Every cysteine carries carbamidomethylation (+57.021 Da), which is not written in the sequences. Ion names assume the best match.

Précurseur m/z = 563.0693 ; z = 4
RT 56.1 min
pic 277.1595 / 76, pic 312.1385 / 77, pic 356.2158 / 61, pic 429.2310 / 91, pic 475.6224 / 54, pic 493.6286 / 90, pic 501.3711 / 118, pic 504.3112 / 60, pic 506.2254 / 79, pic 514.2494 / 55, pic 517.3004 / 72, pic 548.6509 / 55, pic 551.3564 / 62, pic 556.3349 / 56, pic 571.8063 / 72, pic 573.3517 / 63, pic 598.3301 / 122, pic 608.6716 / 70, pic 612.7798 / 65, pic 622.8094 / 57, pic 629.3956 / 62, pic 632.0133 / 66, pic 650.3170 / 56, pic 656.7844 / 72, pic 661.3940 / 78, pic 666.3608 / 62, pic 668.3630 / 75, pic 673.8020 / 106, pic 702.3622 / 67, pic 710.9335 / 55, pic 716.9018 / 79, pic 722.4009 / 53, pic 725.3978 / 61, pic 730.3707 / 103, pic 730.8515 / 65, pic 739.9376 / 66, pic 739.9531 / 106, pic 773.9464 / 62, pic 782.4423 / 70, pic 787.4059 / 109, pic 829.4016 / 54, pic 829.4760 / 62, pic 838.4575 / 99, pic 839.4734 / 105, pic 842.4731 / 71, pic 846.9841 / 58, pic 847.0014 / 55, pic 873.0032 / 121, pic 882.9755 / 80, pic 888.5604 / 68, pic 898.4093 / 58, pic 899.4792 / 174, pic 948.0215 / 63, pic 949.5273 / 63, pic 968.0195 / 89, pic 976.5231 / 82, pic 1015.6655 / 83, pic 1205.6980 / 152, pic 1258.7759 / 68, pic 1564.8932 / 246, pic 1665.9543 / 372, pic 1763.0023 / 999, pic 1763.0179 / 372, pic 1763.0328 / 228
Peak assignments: 356.2158 (b3), 501.3711 (y4), 506.2254 (internal PTSGY), 629.3956 (y11^2+), 632.0133 (y17^3+), 710.9335 (y12^2+), 730.3707 (b13-18^2+), 730.8515 (b13-17^2+), 773.9464 (y14-18^2+), 787.4059 (b14-17^2+), 829.4016 (b8), 873.0032 (y16-18^2+), 1015.6655 (y9), 1564.8932 (y14), 1665.9543 (y15), 1763.0023 (y16)
Leading candidate: IIEMPTSGYIEKDLSAILKK [0.90]
PTMs: none; Elemental formula: C102H173N23O31S; Theoretical neutral mass: 2248.2389 Da; Error: +4.1 ppm; Share of listed intensity explained: 39%; Backbone bonds with an ion: 8 of 19; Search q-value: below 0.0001; Neutral mass: 2248.248 Da; Stretches of unproven order: I1-E3, S7-G8, I10-E11, K12-A16, I17-K20

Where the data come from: Origin (species): Chryseobacterium nematophagum. Sample details: material: culture supernatant (secreted proteins); genotype: wild type; time: overnight culture; extract: TCA precipitation. The proteins had been digested by trypsin. Measurements were performed with timsTOF HT as the instrument.